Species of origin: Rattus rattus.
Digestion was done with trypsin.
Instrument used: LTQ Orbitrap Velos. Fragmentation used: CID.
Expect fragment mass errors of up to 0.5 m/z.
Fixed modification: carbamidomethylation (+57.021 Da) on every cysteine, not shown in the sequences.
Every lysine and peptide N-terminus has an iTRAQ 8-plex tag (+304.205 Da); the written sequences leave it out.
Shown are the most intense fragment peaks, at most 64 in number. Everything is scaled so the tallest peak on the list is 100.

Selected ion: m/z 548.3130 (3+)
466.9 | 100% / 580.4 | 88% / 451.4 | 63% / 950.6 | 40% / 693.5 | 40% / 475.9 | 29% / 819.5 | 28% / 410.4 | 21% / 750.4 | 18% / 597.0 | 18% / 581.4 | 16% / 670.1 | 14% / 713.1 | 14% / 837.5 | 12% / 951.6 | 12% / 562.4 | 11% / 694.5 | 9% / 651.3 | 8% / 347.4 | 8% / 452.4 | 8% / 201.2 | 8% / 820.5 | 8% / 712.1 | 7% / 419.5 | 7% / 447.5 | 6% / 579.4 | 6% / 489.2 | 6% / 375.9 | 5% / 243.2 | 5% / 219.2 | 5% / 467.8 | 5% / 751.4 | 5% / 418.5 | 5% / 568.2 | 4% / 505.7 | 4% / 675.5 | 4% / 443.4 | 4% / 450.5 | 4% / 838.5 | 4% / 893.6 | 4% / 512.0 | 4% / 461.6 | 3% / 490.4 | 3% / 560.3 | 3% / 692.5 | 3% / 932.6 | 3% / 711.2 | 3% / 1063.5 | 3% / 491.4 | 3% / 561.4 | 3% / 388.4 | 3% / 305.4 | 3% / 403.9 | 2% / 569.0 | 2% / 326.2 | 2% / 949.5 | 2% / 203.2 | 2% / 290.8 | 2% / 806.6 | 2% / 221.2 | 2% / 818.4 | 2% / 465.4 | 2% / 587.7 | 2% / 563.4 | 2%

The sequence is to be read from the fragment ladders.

Since the precursor at m/z 548.3130 has charge 3+, its neutral mass is 1641.917 Da.

y fragments, read from the C-terminus, starting with one water and one proton (19.018):
y1 451.4: +432.4 = K(+304.21)
y2 580.4: +129.0 = E
y3 693.5: +113.1 = L/I
y4 806.6: +113.1 = L/I
y5 893.6: +87.0 = S
Spacing between the final y ion and MH+: 749.3 = residues left unassigned

From a start of one proton (1.007), the b ions read from the N-terminal end:
b? 651.3: +650.3 = a mass that would fit C(+57.02) + W, after taking off the terminal +304.21
b? 750.4: +99.1 = V
b? 837.5: +87.1 = S
b? 950.6: +113.1 = L/I
Remaining mass between the last b ion and MH+ - H2O: 674.3 = residues left unassigned

So far the sequence reads (650.3 Da)VSLLEK, with masses in place of the unread parts. Leu and Ile weigh the same, so both are written L.

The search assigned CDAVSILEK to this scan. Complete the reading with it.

- (itraq8)-C(cam)DA: calculated 650.300, observed 650.3
Calculated mass 1641.922 Da; observed 1641.917 Da.

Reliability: high, 99%
Assigned peaks:
347.4 → y3 2+
375.9 → b4 2+
403.9 → y4 2+
410.4 → b5-H2O 2+
419.5 → b5 2+
447.5 → y5 2+
451.4 → y1
452.4 → y1 13C
466.9 → b6-H2O 2+
475.9 → b6 2+
562.4 → y2-H2O or b2-H2O
580.4 → y2
581.4 → y2 13C
597.0 → b8 2+
651.3 → b3
675.5 → y3-H2O
693.5 → y3
694.5 → y3 13C
750.4 → b4
751.4 → b4 13C
806.6 → y4
819.5 → b5-H2O
820.5 → b5-H2O 13C
837.5 → b5
838.5 → b5 13C
893.6 → y5
932.6 → b6-H2O
950.6 → b6
951.6 → b6 13C